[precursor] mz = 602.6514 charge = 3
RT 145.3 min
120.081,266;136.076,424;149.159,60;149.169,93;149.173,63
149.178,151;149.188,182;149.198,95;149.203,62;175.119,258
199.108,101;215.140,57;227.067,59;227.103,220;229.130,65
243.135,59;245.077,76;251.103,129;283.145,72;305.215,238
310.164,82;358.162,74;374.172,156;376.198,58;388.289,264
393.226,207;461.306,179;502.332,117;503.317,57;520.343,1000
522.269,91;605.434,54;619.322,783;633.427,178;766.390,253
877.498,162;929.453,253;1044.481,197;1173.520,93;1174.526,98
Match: SK[TMTpro]IEDYFPEFAR (prob. 99%)
Formula: C78[13C]7H125N17[15N]2O24 | Theoretical neutral mass: 1804.9320 Da | Precursor mass error: +0.2 ppm | Cleavages seen: 9 of 11 | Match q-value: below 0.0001 | Precursor neutral mass: 1804.932 Da | Stretches of unproven order: S1-K2, F10-A11
Fragment ions: 175.12 = y1 | 393.23 = y3 | 522.27 = y4 | 619.32 = y5 | 310.16 = y5++ | 766.39 = y6 | 929.45 = y7 | 1044.48 = y8 | 1173.52 = y9 | 520.34 = b2 | 633.43 = b3 | 877.50 = b5 | 229.13 = y2-NH3 | 376.20 = y3-NH3 | 502.33 = b2-H2O | 503.32 = b2-NH3 | 605.43 = a3 | 199.11 = int. PE-CO | 215.14 = int. IE-CO | 227.07 = int. ED-H2O | 227.10 = int. PE | 243.14 = int. IE | 245.08 = int. ED | 358.16 = int. IED | 374.17 = int. FPE | 120.08 = immonium F | 136.08 = immonium Y | 305.22 = cleaved tag | 1174.53 = y9 isotope

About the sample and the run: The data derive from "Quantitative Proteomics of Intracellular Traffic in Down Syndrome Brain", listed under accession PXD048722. The material is from Mus musculus. Conditions of this sample: strain: Ts65Dn x B6C3F1 offspring; material: cerebral cortex synaptic fraction; extract: Triton-insoluble synaptic fraction. The enzyme used for digestion was trypsin. MS/MS acquired on Orbitrap Fusion.